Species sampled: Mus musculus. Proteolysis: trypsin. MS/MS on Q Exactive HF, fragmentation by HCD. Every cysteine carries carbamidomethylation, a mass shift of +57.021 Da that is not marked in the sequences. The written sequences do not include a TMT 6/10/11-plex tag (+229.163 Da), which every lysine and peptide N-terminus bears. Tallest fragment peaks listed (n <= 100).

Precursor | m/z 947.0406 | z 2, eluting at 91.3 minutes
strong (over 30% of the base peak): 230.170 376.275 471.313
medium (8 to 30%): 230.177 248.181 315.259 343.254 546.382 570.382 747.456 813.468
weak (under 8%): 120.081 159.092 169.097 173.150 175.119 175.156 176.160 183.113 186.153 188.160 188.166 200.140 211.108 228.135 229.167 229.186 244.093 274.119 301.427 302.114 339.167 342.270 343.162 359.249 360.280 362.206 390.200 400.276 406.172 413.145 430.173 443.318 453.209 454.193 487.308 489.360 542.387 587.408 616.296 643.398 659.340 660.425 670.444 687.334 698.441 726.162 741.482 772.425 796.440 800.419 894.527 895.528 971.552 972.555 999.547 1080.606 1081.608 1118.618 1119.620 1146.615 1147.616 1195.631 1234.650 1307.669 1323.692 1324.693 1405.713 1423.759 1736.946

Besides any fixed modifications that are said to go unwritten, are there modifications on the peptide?
No.

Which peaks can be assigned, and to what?
120.081 (imm(F)) | 159.092 (imm(W)) | 200.140 (int QV-CO) | 228.135 (int QV) | 230.170 (intact tag) | 244.093 (int QD) | 274.119 (int DW-CO) | 302.114 (int DW) | 315.259 (a1) | 343.162 (int VQD) | 343.254 (b1) | 359.249 (y1-NH3) | 376.275 (y1) | 406.172 (int FSNG) | 430.173 (int QDW) | 443.318 (a2) | 471.313 (b2) | 489.360 (y2) | 542.387 (a3) | 546.382 (y3) | 570.382 (b3) | 643.398 (y4-NH3) | 660.425 (y4) | 670.444 (a4) | 698.441 (b4) | 747.456 (y5) | 796.440 (b5-NH3) | 813.468 (b5) | 894.527 (y6) | 971.552 (a6) | 972.555 (a6 isotope) | 999.547 (b6) | 1080.606 (y7) | 1118.618 (a7) | 1146.615 (b7) | 1195.631 (y8) | 1323.692 (y9) | 1324.693 (y9 isotope)

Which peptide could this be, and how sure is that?
IQVQDWFSNGIK
ID confidence: 99%

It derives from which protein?
E3 ubiquitin-protein ligase MYCBP2 (Mycbp2, Q7TPH6), residues 335 to 346.

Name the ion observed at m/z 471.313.
At m/z 471.313 the ion is b2, which denotes the first 2 residues (IQ), charge 1+.